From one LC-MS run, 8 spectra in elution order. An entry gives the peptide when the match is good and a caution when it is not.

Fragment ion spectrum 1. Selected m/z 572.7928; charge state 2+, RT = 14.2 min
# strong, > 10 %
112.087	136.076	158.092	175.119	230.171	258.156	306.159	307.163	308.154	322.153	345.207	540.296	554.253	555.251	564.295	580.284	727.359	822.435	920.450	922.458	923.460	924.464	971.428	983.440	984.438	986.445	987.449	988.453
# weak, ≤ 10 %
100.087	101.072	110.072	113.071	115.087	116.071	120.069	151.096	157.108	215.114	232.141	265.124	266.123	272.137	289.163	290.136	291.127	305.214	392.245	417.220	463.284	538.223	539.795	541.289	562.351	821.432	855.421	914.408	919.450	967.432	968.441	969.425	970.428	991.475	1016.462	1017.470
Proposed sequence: (+304.21)-GSDYQGGR via the M+1 peak [99%]
Modified residues: a TMTpro tag on the N-terminus
Bonds covered: 5 of 7
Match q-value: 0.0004
Peak labels: 175.119 [y1], 232.141 [y2], 289.163 [y3], 417.220 [y4], 580.284 [y5], 564.295 [b3], 727.359 [b4], 855.421 [b5], 157.108 [y1-18], 158.092 [y1-17], 215.114 [y2-17], 272.137 [y3-17], 101.072 [Imm-Q], 112.087 [Imm-R-17], 136.076 [Imm-Y], 305.214 [whole tag]

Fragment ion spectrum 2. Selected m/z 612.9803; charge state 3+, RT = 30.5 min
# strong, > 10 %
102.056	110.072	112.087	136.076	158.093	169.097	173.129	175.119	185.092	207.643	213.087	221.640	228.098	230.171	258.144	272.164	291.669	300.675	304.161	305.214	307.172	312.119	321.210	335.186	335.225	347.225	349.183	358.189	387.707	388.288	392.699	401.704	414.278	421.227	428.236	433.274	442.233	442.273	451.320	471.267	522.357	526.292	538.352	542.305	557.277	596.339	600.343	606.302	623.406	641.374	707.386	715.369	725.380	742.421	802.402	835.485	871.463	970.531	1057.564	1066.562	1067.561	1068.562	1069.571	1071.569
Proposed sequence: unidentified

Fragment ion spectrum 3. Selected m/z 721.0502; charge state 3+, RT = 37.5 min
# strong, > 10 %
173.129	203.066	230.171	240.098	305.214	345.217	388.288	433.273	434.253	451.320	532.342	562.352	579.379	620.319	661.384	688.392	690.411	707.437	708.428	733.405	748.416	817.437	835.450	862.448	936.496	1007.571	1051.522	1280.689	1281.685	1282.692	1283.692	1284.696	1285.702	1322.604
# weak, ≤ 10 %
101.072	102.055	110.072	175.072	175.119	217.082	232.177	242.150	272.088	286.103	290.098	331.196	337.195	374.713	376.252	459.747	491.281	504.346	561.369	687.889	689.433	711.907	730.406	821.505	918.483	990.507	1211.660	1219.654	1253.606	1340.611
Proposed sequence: (+304.21)-QVESSTDSDSLQQK(+304.21) via the M+1 peak [99%]
Modified residues: a TMTpro tag on the N-terminus and a TMTpro tag on K14
Bonds covered: 11 of 13
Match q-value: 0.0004
Peak labels: 451.320 [y1], 579.379 [y2], 707.437 [y3], 433.273 [b1], 532.342 [b2], 661.384 [b3], 748.416 [b4], 835.450 [b5], 936.496 [b6], 1051.522 [b7], 1340.611 [b10], 561.369 [y2-18], 562.352 [y2-17], 690.411 [y3-17], 730.406 [b4-18], 817.437 [b5-18], 918.483 [b6-18], 1322.604 [b10-18], 504.346 [a2], 175.072 [internal SS], 203.066 [internal DS], 217.082 [internal ES], 242.150 [internal LQ], 272.088 [internal SDS-18], 290.098 [internal SDS], 101.072 [Imm-Q], 102.055 [Imm-E], 305.214 [whole tag]

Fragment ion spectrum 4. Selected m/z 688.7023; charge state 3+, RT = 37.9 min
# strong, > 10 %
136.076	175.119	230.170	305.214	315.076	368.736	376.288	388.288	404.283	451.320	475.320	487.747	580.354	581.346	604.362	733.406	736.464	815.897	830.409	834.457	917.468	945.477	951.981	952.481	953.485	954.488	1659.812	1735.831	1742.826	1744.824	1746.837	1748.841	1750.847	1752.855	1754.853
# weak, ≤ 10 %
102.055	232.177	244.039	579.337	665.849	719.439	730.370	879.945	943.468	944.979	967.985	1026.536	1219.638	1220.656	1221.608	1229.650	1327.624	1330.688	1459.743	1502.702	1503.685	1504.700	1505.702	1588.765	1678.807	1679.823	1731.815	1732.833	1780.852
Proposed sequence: (+304.21)-VAEETSQYDREK(+304.21) via the M+1 peak [99%]
Modified residues: a TMTpro tag on the N-terminus and a TMTpro tag on K12
Bonds covered: 7 of 11
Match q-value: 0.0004
Peak labels: 451.320 [y1], 736.464 [y3], 368.736 [y3^2], 1229.650 [y7], 1330.688 [y8], 665.849 [y8^2], 1459.743 [y9], 730.370 [y9^2], 1588.765 [y10], 1659.812 [y11], 830.409 [y11^2], 404.283 [b1], 475.320 [b2], 604.362 [b3], 733.406 [b4], 834.457 [b5], 1327.624 [b9], 719.439 [y3-17], 376.288 [a1], 102.055 [Imm-E], 136.076 [Imm-Y], 305.214 [whole tag]

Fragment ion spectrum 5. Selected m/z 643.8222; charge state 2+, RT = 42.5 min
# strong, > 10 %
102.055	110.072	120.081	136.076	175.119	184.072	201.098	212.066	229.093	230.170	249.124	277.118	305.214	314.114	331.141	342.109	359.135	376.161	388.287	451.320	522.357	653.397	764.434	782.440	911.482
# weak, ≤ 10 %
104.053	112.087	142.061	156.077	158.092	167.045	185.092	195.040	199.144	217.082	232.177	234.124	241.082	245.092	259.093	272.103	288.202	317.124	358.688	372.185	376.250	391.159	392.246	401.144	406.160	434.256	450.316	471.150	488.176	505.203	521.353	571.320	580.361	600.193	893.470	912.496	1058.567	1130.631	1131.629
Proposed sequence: NNFEEMAK(+304.21) [99%]
Modified residues: a TMTpro tag on K8
Bonds covered: 6 of 7
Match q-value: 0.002
Peak labels: 451.320 [y1], 522.357 [y2], 653.397 [y3], 782.440 [y4], 911.482 [y5], 229.093 [b2], 376.161 [b3], 505.203 [b4], 764.434 [y4-18], 893.470 [y5-18], 212.066 [b2-17], 359.135 [b3-17], 488.176 [b4-17], 201.098 [a2], 241.082 [internal EE-18], 249.124 [internal FE-28], 259.093 [internal EE], 277.118 [internal FE], 391.159 [internal NFE], 406.160 [internal FEE], 102.055 [Imm-E], 104.053 [Imm-M], 120.081 [Imm-F], 305.214 [whole tag]

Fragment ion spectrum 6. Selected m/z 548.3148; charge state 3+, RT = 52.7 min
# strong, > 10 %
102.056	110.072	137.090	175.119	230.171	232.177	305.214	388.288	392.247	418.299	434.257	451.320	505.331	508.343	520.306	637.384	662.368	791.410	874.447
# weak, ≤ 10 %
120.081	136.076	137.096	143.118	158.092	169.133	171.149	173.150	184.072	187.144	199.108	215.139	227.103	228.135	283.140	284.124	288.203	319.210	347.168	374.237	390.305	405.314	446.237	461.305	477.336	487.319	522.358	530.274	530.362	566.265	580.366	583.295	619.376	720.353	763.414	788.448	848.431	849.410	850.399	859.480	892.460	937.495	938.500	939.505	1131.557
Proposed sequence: (+304.21)-IEDETIEGK(+304.21) via the M+1 peak [99%]
Modified residues: a TMTpro tag on the N-terminus and a TMTpro tag on K9
Bonds covered: 7 of 8
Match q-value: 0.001
Peak labels: 451.320 [y1], 508.343 [y2], 637.384 [y3], 418.299 [b1], 662.368 [b3], 791.410 [b4], 892.460 [b5], 619.376 [y3-18], 874.447 [b5-18], 390.305 [a1], 763.414 [a4], 102.056 [Imm-E], 305.214 [whole tag]

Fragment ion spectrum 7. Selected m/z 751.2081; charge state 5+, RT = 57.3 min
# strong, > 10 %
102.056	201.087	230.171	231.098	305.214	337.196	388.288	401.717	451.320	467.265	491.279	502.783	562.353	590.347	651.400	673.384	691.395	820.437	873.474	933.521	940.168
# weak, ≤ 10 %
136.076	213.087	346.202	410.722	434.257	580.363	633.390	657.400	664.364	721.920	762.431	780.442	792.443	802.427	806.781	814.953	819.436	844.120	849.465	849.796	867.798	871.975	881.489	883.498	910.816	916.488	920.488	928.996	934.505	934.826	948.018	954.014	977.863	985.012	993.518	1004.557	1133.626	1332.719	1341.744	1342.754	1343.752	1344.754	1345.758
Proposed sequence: (+304.21)-EGVTEIAEAEK(+304.21)ENNEGEK(+304.21)TEAEK(+304.21) via the M+1 peak [99%]
Modified residues: a TMTpro tag on the N-terminus, a TMTpro tag on K11, a TMTpro tag on K18 and a TMTpro tag on K23
Bonds covered: 21 of 22
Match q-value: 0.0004
Peak labels: 451.320 [y1], 580.363 [y2], 651.400 [y3], 780.442 [y4], 881.489 [y5], 657.400 [y6^2], 721.920 [y7^2], 814.953 [y9^2], 871.975 [y10^2], 928.996 [y11^2], 993.518 [y12^2], 806.781 [y13^3], 849.796 [y14^3], 873.474 [y15^3], 916.488 [y16^3], 940.168 [y17^3], 977.863 [y18^3], 434.257 [b1], 491.279 [b2], 590.347 [b3], 691.395 [b4], 820.437 [b5], 933.521 [b6], 1004.557 [b7], 883.498 [b11^2], 948.018 [b12^2], 633.390 [y3-18], 762.431 [y4-18], 920.488 [y11-17^2], 985.012 [y12-17^2], 673.384 [b4-18], 802.427 [b5-18], 562.353 [a3], 792.443 [a5], 201.087 [internal AE], 213.087 [internal TE-18], 231.098 [internal TE], 102.056 [Imm-E], 305.214 [whole tag]

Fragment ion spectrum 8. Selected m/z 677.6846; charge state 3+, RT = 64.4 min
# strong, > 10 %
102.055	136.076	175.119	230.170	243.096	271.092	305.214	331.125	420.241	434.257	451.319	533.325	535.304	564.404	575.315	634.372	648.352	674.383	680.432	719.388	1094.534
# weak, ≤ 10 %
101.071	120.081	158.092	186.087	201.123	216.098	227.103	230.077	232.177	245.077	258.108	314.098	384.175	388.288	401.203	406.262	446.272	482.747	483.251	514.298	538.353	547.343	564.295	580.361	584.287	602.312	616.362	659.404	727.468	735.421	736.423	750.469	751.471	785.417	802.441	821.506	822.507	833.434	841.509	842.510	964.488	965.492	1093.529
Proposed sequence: (+304.21)-DIDANAN(-17.03)DLQVESLAR [65%] or none of these [35%]
Peak labels: 175.119 [y1], 446.272 [y4], 575.315 [y5], 674.383 [y6], 802.441 [y7], 420.241 [b1], 533.325 [b2], 648.352 [b3], 719.388 [b4], 833.434 [b5], 158.092 [y1-17], 785.417 [y7-17], 401.203 [internal ESLA], 101.071 [Imm-Q], 102.055 [Imm-E], 305.214 [whole tag]

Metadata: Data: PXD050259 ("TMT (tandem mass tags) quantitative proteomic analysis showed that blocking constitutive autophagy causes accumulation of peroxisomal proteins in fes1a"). The material is from Arabidopsis thaliana. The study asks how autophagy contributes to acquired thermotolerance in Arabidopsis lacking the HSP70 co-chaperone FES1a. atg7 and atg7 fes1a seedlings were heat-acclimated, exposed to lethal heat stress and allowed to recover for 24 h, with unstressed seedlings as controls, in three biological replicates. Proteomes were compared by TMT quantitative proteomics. Recorded for this sample: material: seedlings; medium: MS solid medium. Digestion enzyme: trypsin. Setup: Q Exactive HF, HCD.